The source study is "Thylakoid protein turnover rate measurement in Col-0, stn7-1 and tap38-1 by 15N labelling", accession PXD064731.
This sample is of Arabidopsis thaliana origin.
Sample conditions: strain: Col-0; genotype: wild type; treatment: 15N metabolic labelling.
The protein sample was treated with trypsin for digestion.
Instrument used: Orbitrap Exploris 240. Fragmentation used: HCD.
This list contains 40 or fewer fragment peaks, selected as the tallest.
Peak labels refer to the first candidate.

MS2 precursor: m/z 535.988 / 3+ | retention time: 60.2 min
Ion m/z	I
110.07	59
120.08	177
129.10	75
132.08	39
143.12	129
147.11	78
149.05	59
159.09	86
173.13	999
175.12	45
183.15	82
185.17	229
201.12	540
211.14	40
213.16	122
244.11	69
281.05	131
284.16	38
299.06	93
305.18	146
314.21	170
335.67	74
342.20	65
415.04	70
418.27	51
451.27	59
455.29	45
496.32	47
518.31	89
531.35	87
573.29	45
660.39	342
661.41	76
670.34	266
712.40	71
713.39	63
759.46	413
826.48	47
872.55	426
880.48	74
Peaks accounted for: y1 +K at 147.11 | y5 at 573.29 | y6 +P at 670.34 | y6++ at 335.67 | y8 +PL at 880.48 | b2 +VL at 213.16 | y1-H2O at 129.10 | b5-H2O at 496.32 | a2 at 185.17
Likeliest peptide: VLVTTVIPLPPAEEK
Confidence: 0.90
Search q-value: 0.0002
Observed mass: 1604.942 Da
Residues the ladder does not order: V1-L2, V3-I7, P8-L9, P11-E14
Likely co-fragmented peptide: SLLVELISAK, 2+, precursor 536.84. Ions: b2 at 201.12 | y3 at 305.18 | b3 at 314.21 | y4 at 418.27 | y5 at 531.35 | y6 at 660.39 | y7 at 759.46 | y8 at 872.55